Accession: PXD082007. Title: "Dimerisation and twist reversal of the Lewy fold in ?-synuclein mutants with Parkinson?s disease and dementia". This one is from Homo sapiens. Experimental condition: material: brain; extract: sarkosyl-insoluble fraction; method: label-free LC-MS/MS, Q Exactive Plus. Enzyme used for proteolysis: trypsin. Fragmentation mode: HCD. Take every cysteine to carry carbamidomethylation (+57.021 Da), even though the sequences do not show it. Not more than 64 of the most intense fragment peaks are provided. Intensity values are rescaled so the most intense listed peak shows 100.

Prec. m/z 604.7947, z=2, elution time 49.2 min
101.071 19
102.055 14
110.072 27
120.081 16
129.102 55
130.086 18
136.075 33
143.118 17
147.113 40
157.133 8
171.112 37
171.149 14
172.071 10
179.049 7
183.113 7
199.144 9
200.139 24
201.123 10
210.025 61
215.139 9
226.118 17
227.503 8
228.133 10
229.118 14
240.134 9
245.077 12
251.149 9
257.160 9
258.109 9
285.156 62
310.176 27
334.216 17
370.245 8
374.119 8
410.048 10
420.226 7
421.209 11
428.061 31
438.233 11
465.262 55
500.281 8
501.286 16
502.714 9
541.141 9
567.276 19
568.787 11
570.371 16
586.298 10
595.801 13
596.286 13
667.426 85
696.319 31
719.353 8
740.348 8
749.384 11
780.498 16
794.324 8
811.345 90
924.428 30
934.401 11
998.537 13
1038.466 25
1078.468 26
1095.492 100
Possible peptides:
1) IGNLDEEQYK (confidence 0.99)
Modifications: none
Calculated mass: 1207.5721 Da
Error: +2.3 ppm
Share of listed intensity explained: 58%
Bond coverage: 9 of 9
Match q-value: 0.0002
Protein: Uncharacterized protein KIAA0513 (KIAA0513, O60268)
Taxon: Homo sapiens
Cleavage: one end was not made by the enzyme
Stretches of unproven order: none
Peak annotations:
immonium Q: 101.07
immonium E: 102.06
y1-H2O: 129.10
y1-NH3: 130.09
immonium Y: 136.08
a2: 143.12
y1: 147.11
b2: 171.11
int. GN: 172.07
int. NL-CO: 200.14
int. LD-CO: 201.12
int. NL: 228.13
int. LD: 229.12
int. DE: 245.08
a3: 257.16
int. EQ: 258.11
b3: 285.16
y2: 310.18
int. DEE: 374.12
y3-H2O: 420.23
y3-NH3: 421.21
y3: 438.23
y4: 567.28
y5: 696.32
y6-NH3: 794.32
y6: 811.35
y7: 924.43
y8: 1038.47
y9-NH3: 1078.47
y9: 1095.49